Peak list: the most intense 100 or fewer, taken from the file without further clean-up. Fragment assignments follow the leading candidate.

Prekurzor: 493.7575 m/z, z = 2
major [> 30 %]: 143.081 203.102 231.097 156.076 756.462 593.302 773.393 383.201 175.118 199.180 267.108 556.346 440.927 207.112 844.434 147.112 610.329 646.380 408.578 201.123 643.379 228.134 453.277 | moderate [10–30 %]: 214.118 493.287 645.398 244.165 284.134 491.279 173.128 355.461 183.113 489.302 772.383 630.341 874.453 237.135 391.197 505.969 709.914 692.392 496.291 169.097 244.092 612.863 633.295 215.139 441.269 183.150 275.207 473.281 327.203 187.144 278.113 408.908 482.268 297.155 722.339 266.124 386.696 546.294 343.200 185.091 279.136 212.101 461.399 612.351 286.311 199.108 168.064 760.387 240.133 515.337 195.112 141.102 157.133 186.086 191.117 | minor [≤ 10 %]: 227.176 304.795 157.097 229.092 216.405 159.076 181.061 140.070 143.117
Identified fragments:
- y1, 156.076
- y2, 284.134
- y3, 383.201
- y4, 496.291
- y5, 610.329
- y6, 773.393
- y7, 844.434
- b2, 143.081
- b3, 214.118
- y2-H2O, 266.124
- y2-NH3, 267.108
- y4-NH3^2, 240.133
- y5-NH3, 593.302
- y5-NH3^2, 297.155
- internal-NLV, 327.203
- internal-YNL, 391.197
Shortlist:
  AAAYNLVQH	99%
Chemical formula: C44H67N13O13
Calculated monoisotopic mass: 985.4981 Da
Bond coverage: 7 of 8
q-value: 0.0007
Termini: one end was not made by the enzyme
Order not fixed by the main ion series: none

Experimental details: The sample originates from Homo sapiens. Conditions of this sample: strain: HCT116; material: cells; treatment: doxorubicin and biotin; dose: doxorubicin 1 µM; biotin 50 µM; time: 24 h; medium: McCoy's 5A with dialyzed FBS; extract: streptavidin enrichment of biotinylated proteins. Protease used: trypsin. Measured on Q Exactive. Fragment m/z values are singly charged equivalents where a charge could be assigned, and as recorded otherwise.